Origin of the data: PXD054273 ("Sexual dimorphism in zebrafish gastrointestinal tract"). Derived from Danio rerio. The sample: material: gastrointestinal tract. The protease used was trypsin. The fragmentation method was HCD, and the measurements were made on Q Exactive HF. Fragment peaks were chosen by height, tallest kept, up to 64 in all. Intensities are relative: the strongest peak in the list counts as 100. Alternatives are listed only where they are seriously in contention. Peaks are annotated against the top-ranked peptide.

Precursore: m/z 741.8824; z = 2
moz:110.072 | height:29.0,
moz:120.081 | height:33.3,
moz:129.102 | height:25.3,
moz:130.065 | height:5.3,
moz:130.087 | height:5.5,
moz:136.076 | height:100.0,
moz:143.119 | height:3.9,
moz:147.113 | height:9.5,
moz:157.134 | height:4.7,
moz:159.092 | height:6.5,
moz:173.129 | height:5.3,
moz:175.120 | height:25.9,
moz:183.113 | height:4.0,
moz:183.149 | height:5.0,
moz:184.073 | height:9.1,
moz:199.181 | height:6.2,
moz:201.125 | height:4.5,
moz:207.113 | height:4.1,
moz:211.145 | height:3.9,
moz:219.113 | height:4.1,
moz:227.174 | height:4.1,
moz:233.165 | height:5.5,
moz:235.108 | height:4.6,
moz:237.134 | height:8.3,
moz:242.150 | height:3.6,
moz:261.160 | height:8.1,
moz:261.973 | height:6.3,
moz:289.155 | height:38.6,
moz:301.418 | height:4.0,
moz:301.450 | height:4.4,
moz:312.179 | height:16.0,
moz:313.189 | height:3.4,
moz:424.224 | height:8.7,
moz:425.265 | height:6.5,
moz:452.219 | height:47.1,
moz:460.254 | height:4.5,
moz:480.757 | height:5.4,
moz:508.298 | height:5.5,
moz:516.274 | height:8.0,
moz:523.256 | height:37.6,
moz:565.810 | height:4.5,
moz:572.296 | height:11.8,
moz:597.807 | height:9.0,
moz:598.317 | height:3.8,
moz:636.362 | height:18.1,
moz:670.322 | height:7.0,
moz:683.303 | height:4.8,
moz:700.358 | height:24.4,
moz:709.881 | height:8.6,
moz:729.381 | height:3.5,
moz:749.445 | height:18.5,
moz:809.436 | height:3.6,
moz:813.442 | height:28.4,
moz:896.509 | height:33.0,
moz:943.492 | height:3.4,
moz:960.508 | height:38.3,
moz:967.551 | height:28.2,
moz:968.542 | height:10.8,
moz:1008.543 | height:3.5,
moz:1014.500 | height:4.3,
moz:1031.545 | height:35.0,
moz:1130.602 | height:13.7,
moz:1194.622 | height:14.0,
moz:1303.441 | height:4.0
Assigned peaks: 136.076 = immonium Y; 452.219 = b3; 289.155 = b2; 960.508 = y7; 523.256 = b4; 1031.545 = y8; 120.081 = immonium F; 896.509 = y7-CH4SO; 110.072 = immonium H; 813.442 = y6; 967.551 = y8-CH4SO; 175.120 = y1; 700.358 = y5; 749.445 = y6-CH4SO; 636.362 = y5-CH4SO; 312.179 = y2; 1194.622 = y9; 572.296 = y4; 597.807 = y9^2; 424.224 = a3; 709.881 = precursor-CH4SO^2; 261.160 = a2; 516.274 = y8^2; 670.322 = b5; 425.265 = y3; 508.298 = y4-CH4SO; 480.757 = y7^2; 235.108 = int. YA; 565.810 = y9-CH4SO^2; 460.254 = int. AFLQ; 207.113 = int. YA-CO; 219.113 = int. AF; 242.150 = int. LQ; 943.492 = y7-NH3
Sequences that fit:
#1 (+27.99)-FLYAFLQM(+15.99)LHR | 90%
Mods: formylation on the N-terminus and oxidation on M8; Elemental formula: C71H103N17O16S; From protein: Collagen alpha-6(VI) chain isoform X1 (LOC100535278, A0AC58H351); Protein positions: 2534-2544; Protein's organism: Danio rerio